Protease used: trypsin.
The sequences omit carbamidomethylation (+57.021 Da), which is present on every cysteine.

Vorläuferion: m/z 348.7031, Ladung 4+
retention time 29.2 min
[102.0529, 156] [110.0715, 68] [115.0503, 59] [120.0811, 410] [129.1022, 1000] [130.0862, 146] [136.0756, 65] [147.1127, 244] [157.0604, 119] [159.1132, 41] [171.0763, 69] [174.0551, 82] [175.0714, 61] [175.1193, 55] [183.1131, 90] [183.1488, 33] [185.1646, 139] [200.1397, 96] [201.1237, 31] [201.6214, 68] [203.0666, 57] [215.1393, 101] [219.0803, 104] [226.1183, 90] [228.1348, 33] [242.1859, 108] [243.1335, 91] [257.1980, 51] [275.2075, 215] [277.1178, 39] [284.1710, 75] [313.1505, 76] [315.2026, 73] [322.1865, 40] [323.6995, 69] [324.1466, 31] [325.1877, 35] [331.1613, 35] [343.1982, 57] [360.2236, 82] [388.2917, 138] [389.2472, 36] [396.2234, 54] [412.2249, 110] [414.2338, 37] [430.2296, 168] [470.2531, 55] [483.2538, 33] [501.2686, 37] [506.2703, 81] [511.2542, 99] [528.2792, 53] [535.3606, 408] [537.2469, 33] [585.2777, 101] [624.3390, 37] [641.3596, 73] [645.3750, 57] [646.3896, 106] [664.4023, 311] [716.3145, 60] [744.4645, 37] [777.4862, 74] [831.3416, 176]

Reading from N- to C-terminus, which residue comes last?
That is lysine (K).

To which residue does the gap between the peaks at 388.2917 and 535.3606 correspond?
That is a gap of 147.0689, so it matches phenylalanine (F) (residue mass 147.0684).

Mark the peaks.
147.1127 → y1 +K
275.2075 → y2 +K
388.2917 → y3 +L
535.3606 → y4 +F
664.4023 → y5 +E
777.4862 → y6 +L
389.2472 → y6^2
203.0666 → b2 +SD
331.1613 → b3 +K
430.2296 → b4 +V
501.2686 → b5 +A
129.1022 → y1-H2O
130.0862 → y1-NH3
257.1980 → y2-H2O
646.3896 → y5-H2O
323.6995 → y5-H2O^2
313.1505 → b3-H2O
483.2538 → b5-H2O
175.0714 → a2
343.1982 → int DKV
414.2338 → int DKVA
120.0811 → Imm-F

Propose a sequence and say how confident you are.
SDKVANLEFLKK
Certainty: 99%
Close rivals: nothing close